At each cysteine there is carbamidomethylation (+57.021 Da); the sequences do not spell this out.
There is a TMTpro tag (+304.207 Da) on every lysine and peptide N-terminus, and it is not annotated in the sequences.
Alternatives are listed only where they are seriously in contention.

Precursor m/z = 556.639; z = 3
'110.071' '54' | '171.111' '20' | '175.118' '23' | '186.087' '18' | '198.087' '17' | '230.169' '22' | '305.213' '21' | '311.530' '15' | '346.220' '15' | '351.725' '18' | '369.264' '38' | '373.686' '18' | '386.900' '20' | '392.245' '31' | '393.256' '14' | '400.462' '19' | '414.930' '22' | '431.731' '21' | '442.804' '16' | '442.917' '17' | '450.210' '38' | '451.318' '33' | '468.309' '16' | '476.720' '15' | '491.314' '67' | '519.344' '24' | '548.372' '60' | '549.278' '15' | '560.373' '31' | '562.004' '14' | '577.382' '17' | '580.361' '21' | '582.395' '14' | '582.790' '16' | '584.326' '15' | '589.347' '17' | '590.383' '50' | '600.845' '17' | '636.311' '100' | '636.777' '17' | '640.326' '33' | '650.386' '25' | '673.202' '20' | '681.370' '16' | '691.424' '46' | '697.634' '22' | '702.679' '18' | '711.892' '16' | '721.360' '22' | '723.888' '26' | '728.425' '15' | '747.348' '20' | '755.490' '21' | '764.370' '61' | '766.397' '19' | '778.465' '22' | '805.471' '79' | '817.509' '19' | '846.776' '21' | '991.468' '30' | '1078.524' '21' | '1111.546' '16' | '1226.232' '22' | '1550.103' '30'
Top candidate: SVVTGGVQSVMGSR 99%
PTMs: only the fixed ones
Share of listed intensity explained: 35%
Backbone bonds with an ion: 10 of 13
Species: Homo sapiens
Residues the ladder does not order: M11-S13
Explained peaks: 175.118 -> y1, 450.210 -> y4, 549.278 -> y5, 636.311 -> y6, 764.370 -> y7, 1078.524 -> y11, 392.245 -> b1, 491.314 -> b2, 590.383 -> b3, 691.424 -> b4, 805.471 -> b6, 747.348 -> y7-NH3, 373.686 -> y7-H2O 2+, 305.213 -> tag ion

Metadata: In terms of species, the sample is from Homo sapiens. The proteins had been digested by trypsin. The instrument was Orbitrap Astral, and the fragmentation method was HCD.